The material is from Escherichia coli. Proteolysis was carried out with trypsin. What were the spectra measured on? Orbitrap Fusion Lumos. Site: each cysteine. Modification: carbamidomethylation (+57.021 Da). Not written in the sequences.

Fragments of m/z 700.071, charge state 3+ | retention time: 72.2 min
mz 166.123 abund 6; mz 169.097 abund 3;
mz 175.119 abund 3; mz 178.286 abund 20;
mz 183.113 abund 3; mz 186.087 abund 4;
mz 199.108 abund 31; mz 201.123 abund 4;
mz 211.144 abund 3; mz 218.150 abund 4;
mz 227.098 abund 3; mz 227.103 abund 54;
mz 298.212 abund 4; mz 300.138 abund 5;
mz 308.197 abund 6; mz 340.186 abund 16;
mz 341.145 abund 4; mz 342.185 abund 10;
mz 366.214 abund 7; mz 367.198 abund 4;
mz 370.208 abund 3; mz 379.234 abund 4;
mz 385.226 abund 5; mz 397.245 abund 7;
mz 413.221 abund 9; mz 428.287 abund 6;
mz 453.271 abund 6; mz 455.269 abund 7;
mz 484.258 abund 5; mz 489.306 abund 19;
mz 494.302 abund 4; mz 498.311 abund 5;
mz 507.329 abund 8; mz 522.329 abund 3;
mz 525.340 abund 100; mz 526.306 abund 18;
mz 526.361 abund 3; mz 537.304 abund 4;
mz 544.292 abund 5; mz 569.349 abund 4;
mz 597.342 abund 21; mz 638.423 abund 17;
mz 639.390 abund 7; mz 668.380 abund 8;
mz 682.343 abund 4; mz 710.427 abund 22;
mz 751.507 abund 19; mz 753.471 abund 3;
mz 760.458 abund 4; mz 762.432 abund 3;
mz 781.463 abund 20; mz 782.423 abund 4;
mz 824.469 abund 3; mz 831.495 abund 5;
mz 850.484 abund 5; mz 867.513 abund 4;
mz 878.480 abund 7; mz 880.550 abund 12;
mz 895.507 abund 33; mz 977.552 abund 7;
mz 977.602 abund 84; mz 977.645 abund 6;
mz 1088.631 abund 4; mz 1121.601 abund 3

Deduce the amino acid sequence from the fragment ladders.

The neutral mass of the precursor (m/z 700.071, 3+) is 2097.191 Da.

Here is the y series, read from the C-terminus and starting from water plus a proton (19.018):
y2 218.150: +199.132 = possibly A + K (order not shown)
y4 428.287: +210.137 = possibly L/I + P (order not shown)
y5 525.340: +97.053 = P
y6 638.423: +113.083 = L/I
y7 751.507: +113.084 = L/I
y8 880.550: +129.043 = E
y9 977.602: +97.052 = P
Interval from the last y ion to the full peptide (MH+): 1120.60 = a gap that this step does not resolve

b ladder, starting at 1.007 for a proton, read from the N-terminus:
b2 169.097: +168.090 = possibly A + P (order not shown)
b3 300.138: +131.041 = M
b4 413.221: +113.083 = L/I
b5 526.306: +113.085 = L/I
b6 597.342: +71.036 = A
b7 710.427: +113.085 = L/I
b8 781.463: +71.036 = A
b9 895.507: +114.044 = N
b11 1121.601: +226.094 = possibly E + P (order not shown)

Together the steps give <gap 168.090>MLLALAN<gap 226.094>PELLP<gap 210.137><gap 199.132>, with each open stretch written as its mass. L = Leu or Ile.

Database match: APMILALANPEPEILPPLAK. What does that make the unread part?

168.090: AP, 168.090 by calculation
226.094: PE, 226.095 by calculation
210.137: PL, 210.137 by calculation
199.132: AK, 199.132 by calculation
Calculated mass 2097.191 Da; observed 2097.191 Da.

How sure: near certain, 99%
Assigned peaks: 166.12 = y3^2; 169.10 = b2; 186.09 = int(AN); 199.11 = int(PE-CO); 201.12 = y2-NH3; 211.14 = int(LP); 218.15 = y2; 227.10 = int(PE); 298.21 = int(ILA); 300.14 = b3; 308.20 = int(LPP); 340.19 = int(PEI); 341.15 = int(NPE); 342.19 = int(PMI); 370.21 = int(ALAN); 379.23 = int(PPLA); 385.23 = a4; 413.22 = b4; 428.29 = y4; 453.27 = int(PEIL); 455.27 = int(PMIL); 489.31 = y9^2; 498.31 = a5; 525.34 = y5; 526.31 = b5; 569.35 = a6; 597.34 = b6; 638.42 = y6; 639.39 = int(PMILAL); 710.43 = b7; 751.51 = y7; 753.47 = a8; 781.46 = b8; 867.51 = a9; 878.48 = b9-NH3; 880.55 = y8; 895.51 = b9; 977.60 = y9; 1088.63 = y10-H2O; 1121.60 = b11